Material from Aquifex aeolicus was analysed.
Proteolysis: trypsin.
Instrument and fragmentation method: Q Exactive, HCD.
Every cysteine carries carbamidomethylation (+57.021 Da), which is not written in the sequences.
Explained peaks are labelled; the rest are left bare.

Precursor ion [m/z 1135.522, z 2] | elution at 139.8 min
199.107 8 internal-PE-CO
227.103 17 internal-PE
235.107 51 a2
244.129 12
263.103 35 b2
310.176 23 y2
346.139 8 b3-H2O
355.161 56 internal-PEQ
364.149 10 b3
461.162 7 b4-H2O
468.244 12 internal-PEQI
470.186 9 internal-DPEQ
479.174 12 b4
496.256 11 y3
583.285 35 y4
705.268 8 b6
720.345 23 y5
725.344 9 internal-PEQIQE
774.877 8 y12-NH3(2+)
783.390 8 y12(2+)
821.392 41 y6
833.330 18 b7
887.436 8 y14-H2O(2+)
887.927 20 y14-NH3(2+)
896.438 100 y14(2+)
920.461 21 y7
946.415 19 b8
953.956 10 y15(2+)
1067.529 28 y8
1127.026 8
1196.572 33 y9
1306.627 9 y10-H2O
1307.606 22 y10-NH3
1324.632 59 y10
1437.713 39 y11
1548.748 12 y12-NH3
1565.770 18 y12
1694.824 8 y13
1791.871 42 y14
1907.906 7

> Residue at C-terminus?
Lysine, i.e. K.

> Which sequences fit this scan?
DFTDPEQIQEFVTHSWYK
How sure: 0.99
Runners-up: nothing close

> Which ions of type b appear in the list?
b2, b3, b4, b6, b7 and b8.